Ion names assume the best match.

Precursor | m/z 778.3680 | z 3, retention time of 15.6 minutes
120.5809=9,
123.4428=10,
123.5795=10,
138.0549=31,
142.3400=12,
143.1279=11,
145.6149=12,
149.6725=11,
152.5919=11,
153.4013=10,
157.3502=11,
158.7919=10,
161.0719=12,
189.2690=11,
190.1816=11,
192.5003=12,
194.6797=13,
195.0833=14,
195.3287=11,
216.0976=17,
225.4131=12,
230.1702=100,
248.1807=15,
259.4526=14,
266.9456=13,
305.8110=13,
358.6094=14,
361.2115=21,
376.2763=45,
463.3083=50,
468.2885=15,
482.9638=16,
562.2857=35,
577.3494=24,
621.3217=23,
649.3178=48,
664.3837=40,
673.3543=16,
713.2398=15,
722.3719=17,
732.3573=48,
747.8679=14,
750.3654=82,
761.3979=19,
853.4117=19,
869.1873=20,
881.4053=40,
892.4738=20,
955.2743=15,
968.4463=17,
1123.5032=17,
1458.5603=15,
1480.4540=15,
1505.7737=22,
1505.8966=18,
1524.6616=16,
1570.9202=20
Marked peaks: 376.28 y1+ +K(tmt), 463.31 y2+ +S, 577.35 y3+ +N, 664.38 y4+ +S, 892.47 y6+ +NN, 361.21 b1+ +(tmt)-M, 562.29 b4+ +SGG, 649.32 b5+ +S, 750.37 b6+ +T, 881.41 b7+ +M, 968.45 b8+ +S, 761.40 y5-NH3+, 732.36 b6-H2O+, 621.32 a5+, 722.37 a6+, 853.41 a7+, 216.10 internal NT, 230.17 cleaved tag
Likeliest peptide: (tmt)-MSGGSTMSSGGGNTNNSNSK(tmt)
Match confidence: near certain, 99%
Competing matches: -
PTMs: a TMT 6/10/11-plex tag on the N-terminus and a TMT 6/10/11-plex tag on K20
Formula: C84[13C]8H155N27[15N]2O37S2
Calculated mass: 2332.0789 Da
Bond coverage: 11 of 19
Protein: Ldb1 protein (Ldb1, B2RYF3)
Location: 359-378
Organism: Rattus norvegicus

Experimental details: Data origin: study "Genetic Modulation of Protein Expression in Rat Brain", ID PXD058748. Organism(s): Rattus norvegicus. Experimental condition: material: whole brain. Digested with trypsin. MS instrument: Orbitrap Fusion | fragmentation: HCD.